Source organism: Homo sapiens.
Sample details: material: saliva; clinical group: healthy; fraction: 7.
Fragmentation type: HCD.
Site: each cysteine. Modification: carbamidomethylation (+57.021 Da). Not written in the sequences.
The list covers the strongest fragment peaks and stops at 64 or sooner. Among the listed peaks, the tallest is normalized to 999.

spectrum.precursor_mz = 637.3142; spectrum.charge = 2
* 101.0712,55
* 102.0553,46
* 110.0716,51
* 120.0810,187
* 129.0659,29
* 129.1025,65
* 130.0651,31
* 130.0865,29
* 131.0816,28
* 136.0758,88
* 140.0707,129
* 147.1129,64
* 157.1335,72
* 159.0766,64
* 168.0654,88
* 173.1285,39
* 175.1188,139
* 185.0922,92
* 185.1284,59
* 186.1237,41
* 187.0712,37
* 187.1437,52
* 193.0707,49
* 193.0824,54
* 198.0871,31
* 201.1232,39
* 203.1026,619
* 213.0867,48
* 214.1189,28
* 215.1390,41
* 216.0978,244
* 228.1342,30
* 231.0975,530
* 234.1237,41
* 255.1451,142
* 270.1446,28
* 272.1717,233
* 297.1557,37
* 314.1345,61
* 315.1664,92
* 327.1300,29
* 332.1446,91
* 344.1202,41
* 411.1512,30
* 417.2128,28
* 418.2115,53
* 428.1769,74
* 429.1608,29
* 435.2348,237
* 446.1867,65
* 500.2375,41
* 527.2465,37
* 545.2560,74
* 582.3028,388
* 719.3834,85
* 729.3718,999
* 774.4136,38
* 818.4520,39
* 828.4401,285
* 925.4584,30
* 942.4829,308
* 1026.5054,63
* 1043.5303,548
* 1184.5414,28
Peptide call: TETNVFFYPR [0.99]
Monoisotopic mass: 1272.6139 Da; Error: -0.0 ppm; Explained intensity: 78%; Bond coverage: 8 of 9; Precursor neutral mass: 1272.614 Da
Explained peaks: 729.3718 y5 | 203.1026 a2 | 1043.5303 y8 | 231.0975 b2 | 582.3028 y4 | 942.4829 y7 | 828.4401 y6 | 216.0978 TN internal | 435.2348 y3 | 272.1717 y2 | 120.0810 immonium F | 255.1451 y2-NH3 | 175.1188 y1 | 315.1664 TNV internal | 332.1446 b3 | 136.0758 immonium Y | 428.1769 b4-H2O | 545.2560 b5 | 446.1867 b4 | 1026.5054 y8-NH3 | 314.1345 b3-H2O | 418.2115 y3-NH3 | 213.0867 b2-H2O | 102.0553 immonium E | 186.1237 NV-CO internal | 297.1557 TNV-H2O internal | 527.2465 b5-H2O | 198.0871 TN-H2O internal | 925.4584 y7-NH3 | 429.1608 b4-NH3 | 214.1189 NV internal